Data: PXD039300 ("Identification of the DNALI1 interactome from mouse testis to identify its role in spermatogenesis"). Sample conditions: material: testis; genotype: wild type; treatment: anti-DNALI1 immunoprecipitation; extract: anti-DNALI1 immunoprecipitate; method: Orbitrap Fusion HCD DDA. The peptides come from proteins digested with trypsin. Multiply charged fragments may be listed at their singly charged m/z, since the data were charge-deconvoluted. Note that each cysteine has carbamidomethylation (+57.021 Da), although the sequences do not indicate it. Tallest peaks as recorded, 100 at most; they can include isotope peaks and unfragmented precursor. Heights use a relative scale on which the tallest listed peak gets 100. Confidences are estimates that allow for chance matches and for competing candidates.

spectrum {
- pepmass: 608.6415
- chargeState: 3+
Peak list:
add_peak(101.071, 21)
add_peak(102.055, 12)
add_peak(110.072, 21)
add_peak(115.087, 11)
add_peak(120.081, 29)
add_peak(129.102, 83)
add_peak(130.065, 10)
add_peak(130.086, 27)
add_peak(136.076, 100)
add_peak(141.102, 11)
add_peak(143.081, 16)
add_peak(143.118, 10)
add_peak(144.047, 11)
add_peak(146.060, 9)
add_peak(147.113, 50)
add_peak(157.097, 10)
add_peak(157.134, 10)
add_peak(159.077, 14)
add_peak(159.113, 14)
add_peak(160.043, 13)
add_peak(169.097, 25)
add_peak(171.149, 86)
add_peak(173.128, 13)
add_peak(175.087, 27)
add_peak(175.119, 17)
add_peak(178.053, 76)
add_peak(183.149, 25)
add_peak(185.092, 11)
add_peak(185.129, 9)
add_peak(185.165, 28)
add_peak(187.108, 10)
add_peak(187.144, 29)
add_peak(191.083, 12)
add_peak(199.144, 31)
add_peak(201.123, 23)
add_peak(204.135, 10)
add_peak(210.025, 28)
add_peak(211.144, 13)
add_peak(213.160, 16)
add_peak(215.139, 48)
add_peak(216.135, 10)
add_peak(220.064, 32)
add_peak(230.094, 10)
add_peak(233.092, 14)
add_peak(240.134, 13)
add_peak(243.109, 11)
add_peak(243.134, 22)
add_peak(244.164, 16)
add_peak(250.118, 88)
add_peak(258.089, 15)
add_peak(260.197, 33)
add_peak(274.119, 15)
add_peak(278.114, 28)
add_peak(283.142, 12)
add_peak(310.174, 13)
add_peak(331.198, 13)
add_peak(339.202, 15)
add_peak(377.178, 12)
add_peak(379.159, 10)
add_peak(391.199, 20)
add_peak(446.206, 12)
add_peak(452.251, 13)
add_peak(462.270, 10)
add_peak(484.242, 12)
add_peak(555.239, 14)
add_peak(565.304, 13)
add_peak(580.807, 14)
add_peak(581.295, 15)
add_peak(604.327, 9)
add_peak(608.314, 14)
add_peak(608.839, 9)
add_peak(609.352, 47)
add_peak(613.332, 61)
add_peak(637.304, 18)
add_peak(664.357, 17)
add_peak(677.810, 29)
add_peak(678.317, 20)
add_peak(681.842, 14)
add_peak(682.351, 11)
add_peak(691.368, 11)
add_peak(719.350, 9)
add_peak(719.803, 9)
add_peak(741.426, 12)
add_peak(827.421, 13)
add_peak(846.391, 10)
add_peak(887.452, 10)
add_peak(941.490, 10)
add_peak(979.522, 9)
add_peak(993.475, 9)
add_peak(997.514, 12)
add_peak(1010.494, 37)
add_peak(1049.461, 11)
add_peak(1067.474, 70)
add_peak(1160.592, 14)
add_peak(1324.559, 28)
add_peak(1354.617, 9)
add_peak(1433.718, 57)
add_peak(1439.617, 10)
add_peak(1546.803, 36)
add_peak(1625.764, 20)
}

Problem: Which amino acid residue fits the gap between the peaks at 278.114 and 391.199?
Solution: Gap of 113.085 observed, consistent with residue mass 113.084 for leucine or isoleucine (L/I).

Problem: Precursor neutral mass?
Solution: Neutral mass = 3 × (m/z − 1.00728) = 1822.903 Da.

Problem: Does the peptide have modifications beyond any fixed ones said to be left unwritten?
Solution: Yes, namely oxidation on W5.

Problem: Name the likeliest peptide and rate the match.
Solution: NYLAW(ox)YQQKPGQSPK
P(correct): 0.90
Next best: n/a

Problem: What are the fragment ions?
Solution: 147.113 [y1+] | 244.164 [y2+] | 331.198 [y3+] | 613.332 [y6+] | 741.426 [y7+] | 580.807 [y10++] | 681.842 [y11++] | 1433.718 [y12+] | 1546.803 [y13+] | 278.114 [b2+] | 391.199 [b3+] | 129.102 [y1-H2O+] | 130.086 [y1-NH3+] | 157.097 [y3-H2O++] | 250.118 [a2+] | 283.142 [internal PGQ] | 101.071 [imm Q] | 136.076 [imm Y]